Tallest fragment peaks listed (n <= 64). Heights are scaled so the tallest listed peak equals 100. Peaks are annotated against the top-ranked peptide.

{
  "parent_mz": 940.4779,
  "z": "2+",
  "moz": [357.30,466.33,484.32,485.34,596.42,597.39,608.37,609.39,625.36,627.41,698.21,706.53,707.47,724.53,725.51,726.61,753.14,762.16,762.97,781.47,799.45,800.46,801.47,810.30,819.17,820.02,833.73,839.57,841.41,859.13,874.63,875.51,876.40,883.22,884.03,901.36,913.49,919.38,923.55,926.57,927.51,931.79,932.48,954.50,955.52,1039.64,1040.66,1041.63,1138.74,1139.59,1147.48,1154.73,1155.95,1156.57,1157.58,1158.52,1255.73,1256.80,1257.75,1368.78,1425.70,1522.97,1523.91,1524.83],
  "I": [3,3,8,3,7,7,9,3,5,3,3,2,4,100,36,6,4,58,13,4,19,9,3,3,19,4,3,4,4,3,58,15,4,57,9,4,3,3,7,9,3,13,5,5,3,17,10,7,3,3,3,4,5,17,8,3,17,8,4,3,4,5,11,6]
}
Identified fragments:
- y3+ +PLK, 357.30
- y5+ +NR, 627.41
- y6+ +P, 724.53
- y7+ +D, 839.57
- y8+ +S, 926.57
- y9+ +L, 1039.64
- y10+ +D, 1154.73
- y11+ +T, 1255.73
- y12+ +I, 1368.78
- y14+ +PG, 1522.97
- y14++, 762.16
- y15++ +N, 819.17
- y16++ +Q, 883.22
- b6+, 625.36
- b8+ +TD, 841.41
- b9+ +L, 954.50
- b11+ +SD, 1156.57
- b14+ +PNR, 1523.91
- y6-H2O+, 706.53
- y6-NH3+, 707.47
- b6-NH3+, 608.37
- b11-NH3+, 1139.59
- a5+, 484.32
- prec-H2O++, 931.79
- y6+ isotope, 725.51
- y8+ isotope, 927.51
- b9+ isotope, 955.52
- y9+ isotope, 1040.66
- b11+ isotope, 1157.58
- y11+ isotope, 1256.80
- b14+ isotope, 1524.83
First choice: DQNPGITDLSDPNRPLK
Match confidence: very high
Theoretical neutral mass: 1878.9436 Da
Precursor mass error: -1.2 ppm
Intensity explained: 66%
Bonds covered: 12 of 16
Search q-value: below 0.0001
Observed mass: 1878.941 Da
Stretches of unproven order: P4-G5, N13-R14, P15-K17

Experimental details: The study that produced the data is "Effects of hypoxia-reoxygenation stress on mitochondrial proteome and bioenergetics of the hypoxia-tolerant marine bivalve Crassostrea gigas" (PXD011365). The sample comes from Magallana gigas. The sample: material: gill mitochondria; extract: phosphoprotein-enriched mitochondrial proteins. For digestion, trypsin was used. Fragment tolerance: 0.5 m/z.